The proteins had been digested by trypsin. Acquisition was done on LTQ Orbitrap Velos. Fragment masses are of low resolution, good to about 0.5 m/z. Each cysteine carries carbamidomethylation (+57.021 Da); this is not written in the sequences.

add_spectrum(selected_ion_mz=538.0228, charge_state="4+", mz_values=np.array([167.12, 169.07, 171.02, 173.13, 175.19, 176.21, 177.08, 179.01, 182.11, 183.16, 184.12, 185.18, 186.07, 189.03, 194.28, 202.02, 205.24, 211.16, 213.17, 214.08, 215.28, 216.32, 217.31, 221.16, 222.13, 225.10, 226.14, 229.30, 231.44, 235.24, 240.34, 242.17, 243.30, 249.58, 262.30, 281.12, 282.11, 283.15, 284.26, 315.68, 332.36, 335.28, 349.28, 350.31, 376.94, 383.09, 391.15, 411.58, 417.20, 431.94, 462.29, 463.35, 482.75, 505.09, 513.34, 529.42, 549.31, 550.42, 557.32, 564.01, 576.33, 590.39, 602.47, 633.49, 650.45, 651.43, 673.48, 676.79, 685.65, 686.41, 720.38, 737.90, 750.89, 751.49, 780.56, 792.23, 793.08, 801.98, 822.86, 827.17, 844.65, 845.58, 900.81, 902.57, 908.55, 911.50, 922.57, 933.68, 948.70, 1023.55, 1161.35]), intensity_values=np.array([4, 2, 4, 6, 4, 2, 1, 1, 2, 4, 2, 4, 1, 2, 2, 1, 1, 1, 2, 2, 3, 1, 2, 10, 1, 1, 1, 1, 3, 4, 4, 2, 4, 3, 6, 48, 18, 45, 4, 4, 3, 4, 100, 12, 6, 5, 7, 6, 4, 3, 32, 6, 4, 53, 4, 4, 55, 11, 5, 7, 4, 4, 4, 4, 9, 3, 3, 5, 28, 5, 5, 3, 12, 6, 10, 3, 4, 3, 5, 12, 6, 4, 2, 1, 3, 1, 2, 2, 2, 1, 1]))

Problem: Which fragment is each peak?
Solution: 349.28 y(3), 549.31 y(5), 462.29 y(4), 685.65 y(12)(2+), 350.31 y(3) 13C, 550.42 y(5) 13C, 780.56 b(7), 650.45 y(6), 262.30 y(2), 844.65 b(15)(2+), 463.35 y(4) 13C, 240.34 b(2)-NH3, 651.43 y(6) 13C

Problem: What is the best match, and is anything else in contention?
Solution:
1. KKTFSGMPIHENETSISSR [0.99]

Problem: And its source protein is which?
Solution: Cytoskeleton associated protein 2 (CKAP2, A0A8V0XFY2), residues 275 to 293; it is shared, with other genes numbering 2.

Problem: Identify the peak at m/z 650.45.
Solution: The peak at m/z 650.45 is the ion y(6), which here means the last 6 residues (TSISSR), charge 1+.